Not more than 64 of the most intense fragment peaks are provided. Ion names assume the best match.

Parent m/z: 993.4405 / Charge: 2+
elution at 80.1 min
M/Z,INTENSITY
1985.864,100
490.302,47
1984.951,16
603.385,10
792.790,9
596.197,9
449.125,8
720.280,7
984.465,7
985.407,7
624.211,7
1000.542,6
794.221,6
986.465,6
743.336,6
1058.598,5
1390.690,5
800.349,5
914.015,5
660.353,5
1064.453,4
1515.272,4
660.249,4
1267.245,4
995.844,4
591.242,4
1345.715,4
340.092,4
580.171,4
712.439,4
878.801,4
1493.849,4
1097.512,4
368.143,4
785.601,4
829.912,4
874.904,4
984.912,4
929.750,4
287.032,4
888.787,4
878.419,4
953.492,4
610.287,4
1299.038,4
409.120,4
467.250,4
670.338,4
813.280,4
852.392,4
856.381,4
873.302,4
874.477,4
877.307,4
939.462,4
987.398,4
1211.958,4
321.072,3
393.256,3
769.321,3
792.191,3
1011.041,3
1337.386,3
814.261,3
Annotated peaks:
393.256 y3
490.302 y4
603.385 y5
1058.598 y9
1390.690 y12
321.072 b2
449.125 b3
596.197 b4
984.912 prec-NH3++
1985.864 prec
985.407 prec-NH3++ isotope
Best candidate: C[+57.0215]C[+57.0215]QFDC[+57.0215]GPVC[+57.0215]VLPVFK - 90%
Elemental formula: C86H132N22O24S4; Intensity explained: 46%; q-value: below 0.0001; From protein: WAP four-disulfide core domain protein 18-like (LOC113046348, A0A6P6JTU6); Residues: 58-73; Neutral mass: 1984.866 Da

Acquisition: Whole fluids stacked on NuPAGE gel and in-gel trypsin digested; HPLC fractions digested in solution. nanoLC on Aurora C18 column with 120 min (fluids) or 40 min (fractions) gradient, timsTOF Pro PASEF DDA. The digesting enzyme was trypsin. Mass spectrometer: timsTOF Pro.